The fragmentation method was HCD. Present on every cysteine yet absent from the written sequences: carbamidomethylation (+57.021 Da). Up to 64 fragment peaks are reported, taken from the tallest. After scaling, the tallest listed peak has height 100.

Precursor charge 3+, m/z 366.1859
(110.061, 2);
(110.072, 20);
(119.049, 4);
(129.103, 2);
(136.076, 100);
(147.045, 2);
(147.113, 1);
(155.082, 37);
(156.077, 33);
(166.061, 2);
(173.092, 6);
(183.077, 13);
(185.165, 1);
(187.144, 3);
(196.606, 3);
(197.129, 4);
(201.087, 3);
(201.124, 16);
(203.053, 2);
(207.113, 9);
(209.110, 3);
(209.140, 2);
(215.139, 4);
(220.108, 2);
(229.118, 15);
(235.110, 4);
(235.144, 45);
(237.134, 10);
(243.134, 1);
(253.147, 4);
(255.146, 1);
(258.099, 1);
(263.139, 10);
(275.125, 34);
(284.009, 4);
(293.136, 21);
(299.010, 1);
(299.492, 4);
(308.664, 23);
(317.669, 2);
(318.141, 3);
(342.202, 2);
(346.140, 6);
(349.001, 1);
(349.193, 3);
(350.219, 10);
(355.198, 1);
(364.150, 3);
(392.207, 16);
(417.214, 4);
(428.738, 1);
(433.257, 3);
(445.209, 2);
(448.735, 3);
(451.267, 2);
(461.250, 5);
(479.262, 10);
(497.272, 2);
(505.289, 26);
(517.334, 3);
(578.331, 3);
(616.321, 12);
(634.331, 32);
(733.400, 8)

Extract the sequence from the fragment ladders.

Precursor record: m/z 366.1859 | charge 3+ | neutral mass 1095.536 Da.

y series (read from the C-terminus; start 19.018, water plus a proton):
y1 156.077: +137.059 = H
y2 293.136: +137.059 = H
y3 392.207: +99.071 = V
y4 505.289: +113.082 = L/I
y5 634.331: +129.042 = E
y6 733.400: +99.069 = V
MH+ minus the last y ion: 363.14 = an open gap

Stepping through the b ions from the N-terminus, beginning from a proton (1.007):
b2 201.087: +200.080 = a gap that fits A + E (order open)
b3 364.150: +163.063 = Y

Sequence with mass gaps: [200.080]YVELVHH. L stands for leucine or isoleucine, which have the same mass.

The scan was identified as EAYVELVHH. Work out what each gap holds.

200.080 Da is EA, whose residues add up to 200.080.
The whole peptide comes to 1095.535 Da, against 1095.536 measured.

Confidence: 0.99
Peak identities: imm. H = 110.072; imm. Y = 136.076; y1 = 156.077; a2 = 173.092; b2-H2O = 183.077; y3++ = 196.606; b2 = 201.087; internal VE-CO = 201.124; internal AY-CO = 207.113; internal VH-CO = 209.140; internal EL-CO = 215.139; internal VE = 229.118; internal AY = 235.110; internal YV-CO = 235.144; internal VH = 237.134; internal EL = 243.134; y4++ = 253.147; internal YV = 263.139; y2-H2O = 275.125; y2 = 293.136; y7+++ = 299.492; y5-H2O++ = 308.664; y5++ = 317.669; internal VEL = 342.202; b3-H2O = 346.140; internal LVH = 350.219; b3 = 364.150; y3 = 392.207; b4-H2O = 445.209; y7++ = 448.735; internal ELVH = 479.262; y4 = 505.289; y5-H2O = 616.321; y5 = 634.331; y6 = 733.400